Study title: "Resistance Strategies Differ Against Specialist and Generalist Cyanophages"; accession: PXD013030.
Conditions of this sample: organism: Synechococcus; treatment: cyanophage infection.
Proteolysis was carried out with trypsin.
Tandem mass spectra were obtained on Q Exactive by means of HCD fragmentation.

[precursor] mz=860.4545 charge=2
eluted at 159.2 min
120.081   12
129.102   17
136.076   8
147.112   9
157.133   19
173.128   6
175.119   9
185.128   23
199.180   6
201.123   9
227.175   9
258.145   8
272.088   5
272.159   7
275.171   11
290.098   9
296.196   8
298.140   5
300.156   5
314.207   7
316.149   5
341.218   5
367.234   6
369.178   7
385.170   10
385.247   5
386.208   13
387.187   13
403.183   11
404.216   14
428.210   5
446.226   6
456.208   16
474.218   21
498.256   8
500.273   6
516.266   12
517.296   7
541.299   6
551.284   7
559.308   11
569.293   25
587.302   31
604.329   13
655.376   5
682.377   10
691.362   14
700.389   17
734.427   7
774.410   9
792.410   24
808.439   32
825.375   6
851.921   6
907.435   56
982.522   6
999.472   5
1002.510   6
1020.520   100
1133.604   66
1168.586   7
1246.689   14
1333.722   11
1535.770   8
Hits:
- LASDSLILDTSSIEQK: firm, 99%
Modified residues: none
Chemical formula: C73H126N18O29
Calculated monoisotopic mass: 1718.8938 Da
Share of listed intensity explained: 77%
Peaks accounted for:
1020.520,y(9)
1133.604,y(10)
907.435,y(8)
587.302,b(6)
569.293,b(6)-H2O
792.410,y(7)
185.128,b(2)
474.218,b(5)
157.133,a(2)
700.389,b(7)
129.102,y(1)-H2O
456.208,b(5)-H2O
691.362,y(6)
404.216,y(3)
1246.689,y(11)
387.187,b(4)
604.329,y(5)
403.183,int. SDSL
559.308,a(6)
275.171,y(2)
1333.722,y(12)
682.377,b(7)-H2O
201.123,int. SL
290.098,int. SDS
147.112,y(1)
227.175,int. LI
296.196,int. SLI-H2O
1535.770,y(14)
258.145,y(2)-NH3
517.296,y(4)
272.159,b(3)
314.207,int. SLI
369.178,b(4)-H2O
199.180,int. LI-CO
446.226,a(5)
1002.510,y(9)-H2O
173.128,int. SL-CO
500.273,y(4)-NH3
298.140,int. DSL-H2O
316.149,int. DSL
272.088,int. SDS-H2O